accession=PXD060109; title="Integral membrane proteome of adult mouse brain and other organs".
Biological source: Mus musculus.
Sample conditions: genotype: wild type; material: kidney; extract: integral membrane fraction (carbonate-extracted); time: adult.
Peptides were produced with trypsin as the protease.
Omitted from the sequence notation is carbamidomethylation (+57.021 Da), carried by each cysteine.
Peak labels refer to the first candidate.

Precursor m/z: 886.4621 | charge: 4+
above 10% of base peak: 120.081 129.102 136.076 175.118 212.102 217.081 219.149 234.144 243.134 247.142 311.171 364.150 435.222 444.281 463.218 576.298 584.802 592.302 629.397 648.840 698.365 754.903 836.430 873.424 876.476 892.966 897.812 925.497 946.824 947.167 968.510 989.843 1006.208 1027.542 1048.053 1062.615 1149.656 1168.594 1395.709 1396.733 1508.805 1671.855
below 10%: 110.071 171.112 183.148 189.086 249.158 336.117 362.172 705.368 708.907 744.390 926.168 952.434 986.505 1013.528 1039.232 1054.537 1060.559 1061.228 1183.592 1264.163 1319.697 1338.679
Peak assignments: y2 +SK 234.144 | y4 +PL 444.281 | y6 +GK 629.397 | y9 +CHQ 1054.537 | y10 +N 1168.594 | y10++ 584.802 | y12 +GI 1338.679 | y13 +G 1395.709 | y13++ 698.365 | y14 +I 1508.805 | y14++ 754.903 | y15 +Y 1671.855 | y15++ 836.430 | y16++ +I 892.966 | y19++ +PNV 1048.053 | y24+++ 897.812 | y25+++ +F 946.824 | y26+++ +E 989.843 | y27+++ +L 1027.542 | y28+++ +V 1060.559 | b2 +TD 217.081 | b3 +F 364.150 | b4 +V 463.218 | b5 +L 576.298 | y1-H2O 129.102 | a2 189.086 | a4 435.222 | internal IG 171.112 | internal PN 212.102 | internal FV-CO 219.149 | internal LE 243.134 | internal FV 247.142 | internal PNV 311.171 | internal DFV 362.172 | Imm-H 110.071 | Imm-F 120.081 | Imm-Y 136.076
Best match: TDFVLEFPRPVM[Oxidation]PNVIYIGGINCHQGKPLSK
Confidence in the match: confident, 99%
Not ruled out: none close
Modified residues: oxidation on M12 | Chemical formula: C161H252N42O44S2 | Monoisotopic mass: 3541.8214 Da | Matched intensity: 74% | Backbone bonds with an ion: 17 of 30 | Source protein: UDP-glucuronosyltransferase 1A7 (Ugt1a7, Q6ZQM8) | Location: 256-286